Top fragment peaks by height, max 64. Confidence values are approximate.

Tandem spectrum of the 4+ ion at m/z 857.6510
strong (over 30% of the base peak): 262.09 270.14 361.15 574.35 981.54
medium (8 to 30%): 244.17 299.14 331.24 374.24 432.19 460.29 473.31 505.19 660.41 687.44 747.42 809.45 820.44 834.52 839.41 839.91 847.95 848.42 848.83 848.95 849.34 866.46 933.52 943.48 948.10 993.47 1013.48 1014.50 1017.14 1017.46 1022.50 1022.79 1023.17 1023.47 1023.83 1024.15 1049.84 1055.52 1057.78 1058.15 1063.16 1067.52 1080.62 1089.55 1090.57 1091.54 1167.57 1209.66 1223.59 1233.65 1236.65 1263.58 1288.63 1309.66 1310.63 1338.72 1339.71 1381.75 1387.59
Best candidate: unidentified

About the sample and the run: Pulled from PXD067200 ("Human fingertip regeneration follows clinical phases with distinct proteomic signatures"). In terms of species, the sample is from Homo sapiens. Sample details: material: wound fluid; clinical group: fingertip amputation wound; treatment: silicone finger cap. Enzymatic digestion was performed using trypsin. The mass spectrometer used for acquisition was Q Exactive HF.